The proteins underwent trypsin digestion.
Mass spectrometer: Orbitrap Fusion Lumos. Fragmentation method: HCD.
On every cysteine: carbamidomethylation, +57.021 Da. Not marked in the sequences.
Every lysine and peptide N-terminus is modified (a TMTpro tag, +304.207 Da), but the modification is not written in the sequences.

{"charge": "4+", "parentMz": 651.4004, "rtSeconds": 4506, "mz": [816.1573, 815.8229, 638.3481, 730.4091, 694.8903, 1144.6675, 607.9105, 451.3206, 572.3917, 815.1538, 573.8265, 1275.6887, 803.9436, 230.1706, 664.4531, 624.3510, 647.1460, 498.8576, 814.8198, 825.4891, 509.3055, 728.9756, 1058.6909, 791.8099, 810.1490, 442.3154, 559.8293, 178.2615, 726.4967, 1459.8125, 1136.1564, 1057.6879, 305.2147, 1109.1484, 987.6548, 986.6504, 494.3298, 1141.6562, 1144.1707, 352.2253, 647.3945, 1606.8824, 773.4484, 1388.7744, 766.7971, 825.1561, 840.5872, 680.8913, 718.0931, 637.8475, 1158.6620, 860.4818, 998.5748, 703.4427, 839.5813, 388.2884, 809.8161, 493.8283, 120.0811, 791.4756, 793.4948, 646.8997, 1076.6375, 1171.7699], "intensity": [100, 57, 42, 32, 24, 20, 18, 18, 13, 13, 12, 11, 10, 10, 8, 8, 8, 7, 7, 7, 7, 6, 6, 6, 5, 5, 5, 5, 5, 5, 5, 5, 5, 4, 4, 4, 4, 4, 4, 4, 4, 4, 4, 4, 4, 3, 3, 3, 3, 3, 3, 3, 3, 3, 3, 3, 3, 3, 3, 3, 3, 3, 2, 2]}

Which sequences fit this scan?
1) RIESLNEEIAFLKK	0.99

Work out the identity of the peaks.
120.0811 [imm. F]; 305.2147 [tag ion]; 352.2253 [b(3)²⁺]; 442.3154 [y(2)²⁺]; 451.3206 [y(1)]; 498.8576 [y(3)²⁺]; 509.3055 [b(6)²⁺]; 572.3917 [y(4)²⁺]; 573.8265 [b(7)²⁺]; 607.9105 [y(5)²⁺]; 638.3481 [b(8)²⁺]; 646.8997 [p-H2O⁴⁺]; 647.1460 [p-NH3⁴⁺]; 647.3945 [p-NH3⁴⁺ isotope]; 664.4531 [y(6)²⁺]; 694.8903 [b(9)²⁺]; 703.4427 [b(3)]; 718.0931 [b(13)³⁺]; 728.9756 [y(7)²⁺]; 730.4091 [b(10)²⁺]; 773.4484 [b(4)-NH3]; 793.4948 [y(8)²⁺]; 803.9436 [b(11)²⁺]; 860.4818 [b(12)²⁺]; 1076.6375 [b(13)²⁺]; 1275.6887 [b(8)]; 1388.7744 [b(9)]; 1459.8125 [b(10)]; 1606.8824 [b(11)]

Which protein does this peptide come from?
Desmin (Des, P31001), residues 227 to 240.

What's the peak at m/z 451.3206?
Ion y(1) is the peak at m/z 451.3206: the last residue (K), charge 1+.

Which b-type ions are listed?
b3, b6, b7, b8, b9, b10, b11, b12 and b13.